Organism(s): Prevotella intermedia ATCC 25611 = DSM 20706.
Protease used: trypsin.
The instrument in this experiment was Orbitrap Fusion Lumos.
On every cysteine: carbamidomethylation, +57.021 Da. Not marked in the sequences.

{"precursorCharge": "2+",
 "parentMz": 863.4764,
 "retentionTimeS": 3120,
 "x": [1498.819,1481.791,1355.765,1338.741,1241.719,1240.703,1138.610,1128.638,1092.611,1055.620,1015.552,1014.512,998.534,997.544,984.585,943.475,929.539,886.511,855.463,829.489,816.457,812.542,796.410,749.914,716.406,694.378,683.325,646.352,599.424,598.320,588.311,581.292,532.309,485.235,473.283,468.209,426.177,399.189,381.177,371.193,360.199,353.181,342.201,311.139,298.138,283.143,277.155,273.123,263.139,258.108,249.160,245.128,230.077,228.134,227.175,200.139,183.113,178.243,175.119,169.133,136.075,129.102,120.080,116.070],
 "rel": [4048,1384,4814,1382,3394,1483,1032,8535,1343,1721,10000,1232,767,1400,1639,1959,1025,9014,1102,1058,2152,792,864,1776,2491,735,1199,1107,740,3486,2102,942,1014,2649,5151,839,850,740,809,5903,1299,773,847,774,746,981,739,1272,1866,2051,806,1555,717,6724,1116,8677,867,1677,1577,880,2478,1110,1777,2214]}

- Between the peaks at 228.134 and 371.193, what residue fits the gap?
  gap=143.059; residue=glutamate (E) with methylation; residue mass=143.058

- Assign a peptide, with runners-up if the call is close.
  NIE(me)NLIEGIKDLANR
How sure: fairly high

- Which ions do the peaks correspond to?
  y1: 175.119
a2: 200.139
internal LI: 227.175
b2: 228.134
internal E(me)N: 258.108
b3-H2O: 353.181
y3: 360.199
b3: 371.193
b4-NH3: 468.209
y4: 473.283
b4: 485.235
b5-NH3: 581.292
y5: 588.311
b5: 598.320
b6-NH3: 694.378
y6: 716.406
y13²⁺: 749.914
y7: 829.489
y8: 886.511
y9-H2O: 997.544
y9-NH3: 998.534
y9: 1015.552
y10: 1128.638
y11: 1241.719
y12-NH3: 1338.741
y12: 1355.765
y13-NH3: 1481.791
y13: 1498.819

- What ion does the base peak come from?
  The m/z 1015.552 peak is y9, meaning the last 9 residues (EGIKDLANR), charge 1+.